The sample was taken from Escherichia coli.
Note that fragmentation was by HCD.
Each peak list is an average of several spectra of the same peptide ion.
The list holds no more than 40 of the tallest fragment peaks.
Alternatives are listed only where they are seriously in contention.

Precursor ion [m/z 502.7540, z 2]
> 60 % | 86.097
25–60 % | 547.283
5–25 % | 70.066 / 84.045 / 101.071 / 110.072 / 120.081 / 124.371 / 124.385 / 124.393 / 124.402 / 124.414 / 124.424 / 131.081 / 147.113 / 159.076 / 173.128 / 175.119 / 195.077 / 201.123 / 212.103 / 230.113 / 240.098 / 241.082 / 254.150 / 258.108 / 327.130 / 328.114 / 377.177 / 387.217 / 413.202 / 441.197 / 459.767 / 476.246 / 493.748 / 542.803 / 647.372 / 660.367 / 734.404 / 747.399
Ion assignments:
175.119  y1 +R
377.177  y3 +SD
476.246  y4 +V
547.283  y5 +A
660.367  y6 +L
747.399  y7 +S
258.108  b2 +QE
240.098  b2-H2O
241.082  b2-NH3
327.130  b3-H2O
328.114  b3-NH3
441.197  b4-NH3
101.071  a1
230.113  a2
493.748  precursor-H2O++
173.128  internal-SL-CO
201.123  internal-SL
84.045  immonium E-H2O
86.097  immonium L/I
Potential peptides:
1. QESLAVSDR [very high]
PTMs: none
Chemical formula: C40H69N13O17
Matched intensity: 64%
Protein: Aminodeoxychorismate lyase (pabC, P28305)
Protein's organism: Escherichia coli
Residues the ladder does not order: Q1-E2, S7-D8